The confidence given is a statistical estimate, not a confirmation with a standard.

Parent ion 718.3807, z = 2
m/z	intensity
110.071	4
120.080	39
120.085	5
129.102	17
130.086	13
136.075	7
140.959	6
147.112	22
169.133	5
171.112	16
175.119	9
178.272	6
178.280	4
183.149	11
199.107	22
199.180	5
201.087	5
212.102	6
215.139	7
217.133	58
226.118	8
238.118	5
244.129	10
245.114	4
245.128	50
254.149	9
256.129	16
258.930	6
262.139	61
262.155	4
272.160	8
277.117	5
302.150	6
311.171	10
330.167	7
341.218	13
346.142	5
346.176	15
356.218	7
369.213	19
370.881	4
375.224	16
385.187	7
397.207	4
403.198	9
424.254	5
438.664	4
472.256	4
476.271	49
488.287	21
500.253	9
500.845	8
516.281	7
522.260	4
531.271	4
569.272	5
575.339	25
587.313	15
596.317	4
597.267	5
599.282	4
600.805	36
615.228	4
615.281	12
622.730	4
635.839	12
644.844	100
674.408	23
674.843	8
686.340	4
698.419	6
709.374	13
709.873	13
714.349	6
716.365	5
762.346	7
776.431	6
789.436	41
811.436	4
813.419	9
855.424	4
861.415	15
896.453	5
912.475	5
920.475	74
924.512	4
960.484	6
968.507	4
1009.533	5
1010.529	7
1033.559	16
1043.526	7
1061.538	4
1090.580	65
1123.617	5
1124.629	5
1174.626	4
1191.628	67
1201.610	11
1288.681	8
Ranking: {"FPTGLMDVVSIEK": "99%"}
Molecular formula: C65H106N14O20S
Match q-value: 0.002
Residues whose order the peaks leave open: S10-E12
Interpreted peaks: 120.080 = imm. F, 129.102 = y1-H2O, 130.086 = y1-NH3, 147.112 = y1, 171.112 = int. GL, 199.107 = int. PT, 217.133 = a2, 238.118 = int. PTG-H2O, 245.128 = b2, 254.149 = int. TGL-H2O, 256.129 = int. PTG, 272.160 = int. TGL, 330.167 = int. SIE, 346.142 = int. MDV, 346.176 = b3, 369.213 = int. PTGL, 385.187 = b4-H2O, 403.198 = b4, 476.271 = y4, 488.287 = a5, 500.253 = int. PTGLM, 516.281 = b5, 575.339 = y5, 587.313 = y11-H2O(2+), 596.317 = y11(2+), 615.281 = int. PTGLMD, 635.839 = y12-H2O(2+), 644.844 = y12(2+), 674.408 = y6, 709.374 = prec-H2O(2+), 709.873 = prec-H2O(2+) M+1, 762.346 = b7, 789.436 = y7, 861.415 = b8, 920.475 = y8, 960.484 = b9, 1033.559 = y9, 1090.580 = y10, 1191.628 = y11, 1288.681 = y12

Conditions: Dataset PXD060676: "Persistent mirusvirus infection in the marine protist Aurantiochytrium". The study asks whether two mirusvirus-like genomic elements in the marine protist Aurantiochytrium limacinum, an episome (AurliV-1) and a chromosomal integrant (AurliV-2), are expressed and produce virions. Proteomes of cells grown in standard medium and under starvation were compared by label-free DDA and DIA LC-MS/MS to detect and quantify viral proteins. Conditions of this sample: organism: Aurantiochytrium limacinum; strain: ATCC MYA-1381. Enzyme used for proteolysis: trypsin. MS instrument: Orbitrap Fusion Lumos | fragmentation: HCD.